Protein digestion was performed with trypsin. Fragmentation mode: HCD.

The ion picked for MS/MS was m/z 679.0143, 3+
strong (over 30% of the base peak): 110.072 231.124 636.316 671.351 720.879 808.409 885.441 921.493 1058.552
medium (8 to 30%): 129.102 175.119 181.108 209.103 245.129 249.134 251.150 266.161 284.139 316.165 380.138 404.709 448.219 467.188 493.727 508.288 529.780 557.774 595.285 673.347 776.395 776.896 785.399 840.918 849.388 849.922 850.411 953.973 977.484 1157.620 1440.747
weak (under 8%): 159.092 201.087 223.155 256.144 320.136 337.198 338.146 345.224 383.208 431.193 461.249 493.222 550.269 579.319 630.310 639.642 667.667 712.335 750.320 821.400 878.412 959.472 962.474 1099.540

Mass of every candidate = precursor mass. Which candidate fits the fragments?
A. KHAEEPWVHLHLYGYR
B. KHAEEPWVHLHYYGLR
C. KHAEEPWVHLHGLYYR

Best fit: B
Count the b and y ions that match: 22 for A, 24 for B and 22 for C.

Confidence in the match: 0.99
Fragment assignments: [(110.072, "H immonium"), (159.092, "W immonium"), (175.119, "y1+"), (181.108, "internal-HA-CO"), (201.087, "internal-AE"), (209.103, "internal-HA"), (223.155, "internal-HL-CO"), (249.134, "b2-NH3+"), (251.150, "internal-HL"), (256.144, "internal-PW-CO"), (266.161, "b2+"), (284.139, "internal-PW"), (320.136, "internal-HAE-H2O"), (337.198, "b3+"), (338.146, "internal-HAE"), (345.224, "y3+"), (383.208, "internal-PWV"), (404.709, "y6++"), (431.193, "b7-NH3++"), (461.249, "y7++"), (467.188, "internal-HAEE"), (508.288, "y4+"), (529.780, "y8++"), (557.774, "b9++"), (579.319, "y9++"), (595.285, "b5+"), (636.316, "y15+++"), (671.351, "y5+"), (720.879, "y11++"), (776.395, "y12-H2O++"), (776.896, "y12-H2O++ isotope"), (785.399, "y12++"), (808.409, "y6+"), (840.918, "y13-H2O++"), (849.922, "y13++"), (878.412, "b7+"), (885.441, "y14++"), (921.493, "y7+"), (953.973, "y15++"), (959.472, "b8-H2O+"), (977.484, "b8+"), (1058.552, "y8+"), (1157.620, "y9+"), (1440.747, "y11+")]